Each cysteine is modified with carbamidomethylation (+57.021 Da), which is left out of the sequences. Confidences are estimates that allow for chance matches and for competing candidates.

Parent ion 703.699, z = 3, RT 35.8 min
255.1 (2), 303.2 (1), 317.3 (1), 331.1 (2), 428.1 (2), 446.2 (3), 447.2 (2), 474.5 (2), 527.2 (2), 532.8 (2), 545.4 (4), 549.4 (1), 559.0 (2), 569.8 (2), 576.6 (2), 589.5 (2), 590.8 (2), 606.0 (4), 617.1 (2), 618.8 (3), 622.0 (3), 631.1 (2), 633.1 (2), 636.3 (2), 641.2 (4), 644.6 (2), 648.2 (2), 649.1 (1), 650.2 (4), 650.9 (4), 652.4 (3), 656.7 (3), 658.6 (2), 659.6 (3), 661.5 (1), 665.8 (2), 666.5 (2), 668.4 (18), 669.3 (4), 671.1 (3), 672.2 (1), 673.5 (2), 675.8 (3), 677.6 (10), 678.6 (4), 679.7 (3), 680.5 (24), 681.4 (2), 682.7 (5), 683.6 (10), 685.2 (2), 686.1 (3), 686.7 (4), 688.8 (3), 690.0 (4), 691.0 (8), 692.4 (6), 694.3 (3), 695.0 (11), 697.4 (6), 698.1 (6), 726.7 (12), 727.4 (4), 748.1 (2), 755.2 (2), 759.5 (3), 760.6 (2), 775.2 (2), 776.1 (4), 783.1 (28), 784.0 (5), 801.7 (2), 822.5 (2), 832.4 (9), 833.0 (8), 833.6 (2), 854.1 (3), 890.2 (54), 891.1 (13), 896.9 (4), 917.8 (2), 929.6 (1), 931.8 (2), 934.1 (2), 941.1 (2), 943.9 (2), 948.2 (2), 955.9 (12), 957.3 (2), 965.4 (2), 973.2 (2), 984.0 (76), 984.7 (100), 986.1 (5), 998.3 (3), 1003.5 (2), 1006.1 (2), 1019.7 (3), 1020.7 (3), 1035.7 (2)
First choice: AAGMDVIAVADLWQGDHLVK
Posterior probability: 99%
Modifications: none
Backbone bonds with an ion: 10 of 19
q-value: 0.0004
Residues whose order the peaks leave open: V9-A10, D11-Q14, G15-K20
Marked peaks: 446.2 -> b5; 545.4 -> b6; 606.0 -> y10++; 668.4 -> y6; 669.3 -> y6 isotope; 680.5 -> y19+++; 691.0 -> y12++; 726.7 -> y13++; 783.1 -> y14++; 832.4 -> y15++; 890.2 -> y16++; 955.9 -> y17++; 984.0 -> y18++; 1019.7 -> y19++

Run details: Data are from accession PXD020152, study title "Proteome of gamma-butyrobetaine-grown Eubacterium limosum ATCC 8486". Sample: Eubacterium limosum. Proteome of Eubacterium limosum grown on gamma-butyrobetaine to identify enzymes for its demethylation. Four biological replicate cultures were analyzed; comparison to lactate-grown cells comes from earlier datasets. Recorded for this sample: strain: ATCC 8486; genome: CP019962.1; material: cells; treatment: gamma-butyrobetaine as growth substrate; dose: 50 mM; medium: defined anaerobic low salt medium. Proteins were proteolysed with trypsin. Measured on Orbitrap Fusion. Fragment masses are of low resolution, good to about 0.5 m/z.